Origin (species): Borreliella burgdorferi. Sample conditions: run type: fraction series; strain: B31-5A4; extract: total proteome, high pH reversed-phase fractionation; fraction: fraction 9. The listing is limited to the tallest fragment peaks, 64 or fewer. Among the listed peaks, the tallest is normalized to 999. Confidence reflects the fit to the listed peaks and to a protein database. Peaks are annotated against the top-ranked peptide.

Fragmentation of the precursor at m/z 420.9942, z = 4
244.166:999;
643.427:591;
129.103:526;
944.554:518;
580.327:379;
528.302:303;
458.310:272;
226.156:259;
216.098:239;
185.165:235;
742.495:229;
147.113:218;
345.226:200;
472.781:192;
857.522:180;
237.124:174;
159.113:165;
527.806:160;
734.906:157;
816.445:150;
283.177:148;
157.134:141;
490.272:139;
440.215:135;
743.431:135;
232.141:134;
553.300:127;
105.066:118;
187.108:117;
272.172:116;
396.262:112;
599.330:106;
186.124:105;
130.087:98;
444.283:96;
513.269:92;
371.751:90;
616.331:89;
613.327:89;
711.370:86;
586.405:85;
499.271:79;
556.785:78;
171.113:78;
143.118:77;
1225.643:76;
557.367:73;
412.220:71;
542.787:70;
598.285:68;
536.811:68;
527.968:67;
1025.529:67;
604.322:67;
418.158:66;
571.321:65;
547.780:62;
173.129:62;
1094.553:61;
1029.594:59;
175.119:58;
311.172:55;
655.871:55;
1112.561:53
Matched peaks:
175.119	y1
232.141	y2
345.226	y3
371.751	y7^2
418.158	internal SQSD
458.310	y4
472.781	y9^2
527.806	y10-H2O^2
528.302	y10-NH3^2
536.811	y10^2
571.321	y11-H2O^2
580.327	y11^2
586.405	y5
643.427	y6
742.495	y7
857.522	y8
944.554	y9
Top hit: [+42.0106]-E[-18.0106]LRVSQSDVGKIIGR
Confidence: 0.90
Not ruled out: none
Mods: acetylation on the N-terminus and cyclisation to pyroglutamate on E1 | Chemical formula: C72H125N23O23 | Theoretical neutral mass: 1679.9319 Da | Residues the ladder does not order: E1-V4